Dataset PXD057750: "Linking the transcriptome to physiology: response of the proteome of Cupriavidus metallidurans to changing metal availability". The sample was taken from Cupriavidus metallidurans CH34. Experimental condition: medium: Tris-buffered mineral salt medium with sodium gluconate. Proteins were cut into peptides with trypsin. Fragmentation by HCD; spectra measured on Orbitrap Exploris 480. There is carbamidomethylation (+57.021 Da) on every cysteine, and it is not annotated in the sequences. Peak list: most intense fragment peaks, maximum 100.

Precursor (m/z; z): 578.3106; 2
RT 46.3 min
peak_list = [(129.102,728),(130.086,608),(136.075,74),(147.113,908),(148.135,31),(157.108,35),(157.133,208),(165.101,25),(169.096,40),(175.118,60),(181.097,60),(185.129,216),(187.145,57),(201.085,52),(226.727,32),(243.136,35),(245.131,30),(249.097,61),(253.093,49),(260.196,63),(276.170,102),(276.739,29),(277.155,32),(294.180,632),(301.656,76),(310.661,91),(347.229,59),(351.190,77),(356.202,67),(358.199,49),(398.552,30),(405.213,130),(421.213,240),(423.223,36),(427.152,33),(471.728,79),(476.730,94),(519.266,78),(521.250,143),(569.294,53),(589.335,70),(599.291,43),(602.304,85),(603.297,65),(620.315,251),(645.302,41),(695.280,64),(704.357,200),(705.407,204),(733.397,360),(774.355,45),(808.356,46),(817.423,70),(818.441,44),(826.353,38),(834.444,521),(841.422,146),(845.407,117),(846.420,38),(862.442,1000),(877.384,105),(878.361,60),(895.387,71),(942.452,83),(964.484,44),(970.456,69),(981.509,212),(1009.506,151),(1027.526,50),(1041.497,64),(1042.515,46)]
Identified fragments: 147.113 is y1 +K | 294.180 is y2 +F | 423.223 is y3 +E | 356.202 is b3 +RAQ | 519.266 is b4 +Y | 620.315 is b5 +T | 310.661 is b5^2 | 733.397 is b6 +L | 862.442 is b7 +E | 1009.506 is b8 +F | 129.102 is y1-18 | 130.086 is y1-17 | 276.170 is y2-18 | 277.155 is y2-17 | 405.213 is y3-18 | 981.509 is y8-18 | 602.304 is b5-18 | 301.656 is b5-18^2 | 358.199 is b6-18^2 | 845.407 is b7-17 | 705.407 is a6 | 834.444 is a7 | 243.136 is int LE | 136.075 is imm(Y)
Rank 1: RAQYTLEFK
Estimated probability: 0.99
Mods: none | Calculated mass: 1154.6084 Da | Mass error: -1.5 ppm | Explained intensity: 66% | Cleavages seen: 6 of 8 | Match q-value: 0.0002 | Protein: OrfA protein (tnpA, Q58AB8) | Protein positions: 7-15 | Organism: Cupriavidus metallidurans | Neutral mass: 1154.607 Da | Residues whose order the peaks leave open: R1-Q3